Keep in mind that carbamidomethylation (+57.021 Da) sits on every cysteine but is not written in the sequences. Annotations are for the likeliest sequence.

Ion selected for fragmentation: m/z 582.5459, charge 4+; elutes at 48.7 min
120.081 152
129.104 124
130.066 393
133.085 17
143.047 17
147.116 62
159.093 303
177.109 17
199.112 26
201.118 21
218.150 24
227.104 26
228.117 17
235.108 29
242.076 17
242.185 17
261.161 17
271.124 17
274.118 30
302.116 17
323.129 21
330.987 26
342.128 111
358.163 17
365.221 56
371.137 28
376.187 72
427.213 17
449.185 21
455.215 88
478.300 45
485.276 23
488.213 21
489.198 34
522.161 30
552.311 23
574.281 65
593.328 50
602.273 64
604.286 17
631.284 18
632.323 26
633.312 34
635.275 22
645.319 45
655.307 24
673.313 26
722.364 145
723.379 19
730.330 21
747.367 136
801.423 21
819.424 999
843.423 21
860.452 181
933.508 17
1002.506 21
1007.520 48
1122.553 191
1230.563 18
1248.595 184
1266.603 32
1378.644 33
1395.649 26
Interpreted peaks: 218.150 = y2, 365.221 = y3, 478.300 = y4, 593.328 = y5, 722.364 = y6, 819.424 = y7, 242.185 = b2, 485.276 = b4, 747.367 = b6, 860.452 = b7, 1007.520 = b8, 1122.553 = b9, 1395.649 = b11, 129.104 = y1-H2O, 801.423 = y7-H2O, 1002.506 = y9-NH3, 730.330 = b6-NH3, 843.423 = b7-NH3, 1378.644 = b11-NH3, 227.104 = internal PE, 261.161 = internal IF, 274.118 = internal WS, 302.116 = internal DW, 342.128 = internal PED, 358.163 = internal EDL, 376.187 = internal FDI, 449.185 = internal FDW, 455.215 = internal IPED, 120.081 = imm(F), 159.093 = imm(W)
Possible sequences: {"IKENFDIFDWSIPEDLFAK": "firm"}
Theoretical neutral mass: 2326.1522 Da
Bond coverage: 13 of 18
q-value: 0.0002
Observed mass: 2326.154 Da
Order not fixed by the main ion series: I1-K2, E3-N4, F5-D6, W10-S11, A18-K19

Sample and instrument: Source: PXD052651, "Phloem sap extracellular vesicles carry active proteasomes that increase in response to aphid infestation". Sampled organism(s): Cucumis melo var. momordica. Sample conditions: material: phloem sap extracellular vesicles. Proteolysis was carried out with trypsin. The mass spectrometer used for acquisition was TripleTOF 5600.